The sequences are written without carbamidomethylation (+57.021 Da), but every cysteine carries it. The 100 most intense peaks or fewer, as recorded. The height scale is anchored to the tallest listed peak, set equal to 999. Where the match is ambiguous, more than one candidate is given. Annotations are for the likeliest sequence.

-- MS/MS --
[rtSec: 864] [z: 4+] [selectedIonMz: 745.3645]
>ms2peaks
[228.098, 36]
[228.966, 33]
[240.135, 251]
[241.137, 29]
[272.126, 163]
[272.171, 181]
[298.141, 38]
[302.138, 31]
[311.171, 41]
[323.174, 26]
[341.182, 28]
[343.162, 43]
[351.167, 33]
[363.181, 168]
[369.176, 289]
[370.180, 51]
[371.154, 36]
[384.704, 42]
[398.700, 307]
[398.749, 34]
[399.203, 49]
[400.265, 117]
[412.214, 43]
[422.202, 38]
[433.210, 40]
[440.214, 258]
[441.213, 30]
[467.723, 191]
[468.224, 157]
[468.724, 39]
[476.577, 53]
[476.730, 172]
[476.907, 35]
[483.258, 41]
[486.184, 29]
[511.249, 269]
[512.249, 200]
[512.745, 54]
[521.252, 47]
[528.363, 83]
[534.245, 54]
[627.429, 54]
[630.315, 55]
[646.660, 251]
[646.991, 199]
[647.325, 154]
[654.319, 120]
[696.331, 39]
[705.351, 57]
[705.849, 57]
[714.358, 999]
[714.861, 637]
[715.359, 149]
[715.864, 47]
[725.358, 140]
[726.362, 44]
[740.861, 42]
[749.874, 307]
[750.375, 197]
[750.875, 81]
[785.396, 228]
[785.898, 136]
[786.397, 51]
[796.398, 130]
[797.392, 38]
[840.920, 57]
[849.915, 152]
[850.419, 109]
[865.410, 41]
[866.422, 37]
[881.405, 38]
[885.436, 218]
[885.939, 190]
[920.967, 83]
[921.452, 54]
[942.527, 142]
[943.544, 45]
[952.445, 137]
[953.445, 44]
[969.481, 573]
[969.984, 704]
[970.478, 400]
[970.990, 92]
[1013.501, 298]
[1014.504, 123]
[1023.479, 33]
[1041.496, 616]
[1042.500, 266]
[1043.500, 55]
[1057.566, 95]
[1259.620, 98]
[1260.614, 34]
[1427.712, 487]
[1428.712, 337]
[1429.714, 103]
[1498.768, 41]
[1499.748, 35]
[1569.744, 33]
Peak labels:
  272.171 y2
  400.265 y3
  528.363 y4
  627.429 y5
  942.527 y8
  1057.566 y9
  1259.620 y11
  630.315 y11++
  1427.712 y13
  714.358 y13++
  476.577 y13+++
  1498.768 y14
  749.874 y14++
  785.396 y15++
  849.915 y16++
  885.436 y17++
  920.967 y18++
  969.481 y19++
  646.660 y19+++
  654.319 b6
  725.358 b7
  363.181 b7++
  796.398 b8
  398.700 b8++
  1041.496 b11
  521.252 b11++
  740.861 b16++
  705.351 y13-H2O++
  705.849 y13-NH3++
  840.920 y16-H2O++
  865.410 b9-H2O
  433.210 b9-H2O++
  952.445 b10-H2O
  476.730 b10-H2O++
  1023.479 b11-H2O
  696.331 b15-H2O++
  1013.501 a11
  240.135 int. APA
  272.126 int. EAA
  298.141 int. APE
  311.171 int. APAA
  343.162 int. SSAP
  369.176 int. APEA
  371.154 int. PASD
  440.214 int. PAAEA
  486.184 int. PASDD
  511.249 int. PAAEAA
  241.137 int. APA isotope
  370.180 int. APEA isotope
  399.203 b8++ isotope
  441.213 int. PAAEA isotope
  476.907 y13+++ isotope
  646.991 y19+++ isotope
  647.325 y19+++ 2nd isotope
  714.861 y13++ isotope
  715.359 y13++ 2nd isotope
  715.864 y13++ 3rd isotope
  726.362 b7 isotope
  750.375 y14++ isotope
  750.875 y14++ 2nd isotope
  785.898 y15++ isotope
  786.397 y15++ 2nd isotope
  850.419 y16++ isotope
  885.939 y17++ isotope
  953.445 b10-H2O isotope
  969.984 y19++ isotope
  970.478 y19++ 2nd isotope
  1014.504 a11 isotope
  1042.500 b11 isotope
  1043.500 b11 2nd isotope
  1260.614 y11 isotope
  1428.712 y13 isotope
  1429.714 y13 2nd isotope
Proposed peptides:
1. AERAPEAASSAPAAEAAPASDDGEEVKKPR - 99%
Chemical formula: C123H200N38O48 | Bonds covered: 17 of 29 | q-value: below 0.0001 | Protein match: DUF4167 domain-containing protein (CCNA_00920, A0A0H3C6N5) | Taxon: Caulobacter vibrioides | Residues the ladder does not order: A1-E6, S9-A11, P18-A19, S20-D21, G23-E25, P29-R30

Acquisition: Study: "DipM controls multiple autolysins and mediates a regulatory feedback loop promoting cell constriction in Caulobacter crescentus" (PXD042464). The sample comes from Caulobacter vibrioides. The digesting enzyme was trypsin. Fragmentation: HCD; instrument: Q Exactive Plus.